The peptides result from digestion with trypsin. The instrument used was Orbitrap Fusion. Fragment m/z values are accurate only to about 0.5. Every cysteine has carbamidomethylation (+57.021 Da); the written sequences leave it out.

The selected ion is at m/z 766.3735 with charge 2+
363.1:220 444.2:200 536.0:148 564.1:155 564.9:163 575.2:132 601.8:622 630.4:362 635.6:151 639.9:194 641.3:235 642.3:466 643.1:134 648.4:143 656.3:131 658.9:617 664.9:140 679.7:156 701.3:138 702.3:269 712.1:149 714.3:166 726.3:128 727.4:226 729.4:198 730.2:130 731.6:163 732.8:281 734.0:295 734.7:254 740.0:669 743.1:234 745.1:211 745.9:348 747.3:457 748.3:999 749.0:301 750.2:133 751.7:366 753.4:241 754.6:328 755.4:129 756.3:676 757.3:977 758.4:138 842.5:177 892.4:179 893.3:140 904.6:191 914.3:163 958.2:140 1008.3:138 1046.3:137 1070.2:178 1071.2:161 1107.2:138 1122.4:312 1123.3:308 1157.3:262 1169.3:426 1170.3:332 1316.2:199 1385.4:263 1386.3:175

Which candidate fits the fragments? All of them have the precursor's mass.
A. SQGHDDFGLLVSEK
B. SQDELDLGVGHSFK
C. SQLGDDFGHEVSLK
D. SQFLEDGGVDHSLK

Choice A, SQGHDDFGLLVSEK.

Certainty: very high, 99%
Peak assignments: 363.1 (y(3)) | 575.2 (y(5)) | 745.1 (y(7)) | 892.4 (y(8)) | 1122.4 (y(10)) | 630.4 (y(11)²⁺) | 658.9 (y(12)²⁺) | 639.9 (b(6)) | 1070.2 (b(10)) | 1169.3 (b(11)) | 1385.4 (b(13)) | 757.3 (precursor-H2O²⁺) | 1170.3 (b(11) 13C) | 1386.3 (b(13) 13C)